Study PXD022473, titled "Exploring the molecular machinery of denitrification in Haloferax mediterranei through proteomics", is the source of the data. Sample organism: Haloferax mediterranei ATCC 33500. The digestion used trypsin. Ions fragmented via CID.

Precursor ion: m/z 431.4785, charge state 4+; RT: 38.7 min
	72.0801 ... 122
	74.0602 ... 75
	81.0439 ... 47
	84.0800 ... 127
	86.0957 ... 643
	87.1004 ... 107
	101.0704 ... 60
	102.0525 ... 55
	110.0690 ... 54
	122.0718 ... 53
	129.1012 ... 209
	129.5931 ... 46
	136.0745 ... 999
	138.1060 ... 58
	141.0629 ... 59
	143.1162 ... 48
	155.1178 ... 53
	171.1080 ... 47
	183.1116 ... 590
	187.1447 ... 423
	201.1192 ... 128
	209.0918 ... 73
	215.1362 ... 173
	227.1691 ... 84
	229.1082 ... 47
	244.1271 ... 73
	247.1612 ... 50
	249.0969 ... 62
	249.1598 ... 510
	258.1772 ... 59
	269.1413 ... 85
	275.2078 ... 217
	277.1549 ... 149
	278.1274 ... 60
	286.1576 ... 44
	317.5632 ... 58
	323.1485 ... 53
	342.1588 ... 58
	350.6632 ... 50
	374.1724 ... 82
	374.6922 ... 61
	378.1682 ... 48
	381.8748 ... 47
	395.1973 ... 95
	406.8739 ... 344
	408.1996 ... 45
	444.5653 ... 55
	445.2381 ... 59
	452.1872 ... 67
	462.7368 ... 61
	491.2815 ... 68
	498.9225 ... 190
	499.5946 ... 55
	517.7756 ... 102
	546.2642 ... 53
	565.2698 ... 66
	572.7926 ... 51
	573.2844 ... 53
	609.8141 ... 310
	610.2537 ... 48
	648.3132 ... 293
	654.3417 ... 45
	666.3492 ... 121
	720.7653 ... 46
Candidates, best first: {"EVYIGQHELYTDKK": "fairly confident"}
Modifications: none; Molecular formula: C78H119N19O25; Theoretical neutral mass: 1721.8625 Da; Precursor mass error: +13.0 ppm; Share of listed intensity explained: 58%; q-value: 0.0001; From protein: Copper-containing nitrite reductase (aniA, I3R6L2); Residues: 201-214; Precursor neutral mass: 1721.885 Da
Ion assignments: 136.0745 is imm(Y) | 86.0957 is imm(L/I) | 249.1598 is YI-CO internal | 406.8739 is y10 3+ | 609.8141 is y10 2+ | 275.2078 is y2 | 129.1012 is y1-H2O | 498.9225 is y12 3+ | 277.1549 is YI internal | 84.0800 is imm(K-NH3) | 72.0801 is imm(V) | 666.3492 is y11 2+ | 87.1004 is imm(L/I) iso1 | 374.1724 is b3-H2O | 74.0602 is y1 2+ | 244.1271 is DK internal | 491.2815 is y4 | 452.1872 is GQHE internal | 101.0704 is imm(Q) | 258.1772 is y2-NH3 | 138.1060 is y2 2+ | 444.5653 is y11 3+ | 110.0690 is imm(H) | 572.7926 is y9-NH3 2+ | 129.5931 is y2-NH3 2+ | 654.3417 is y5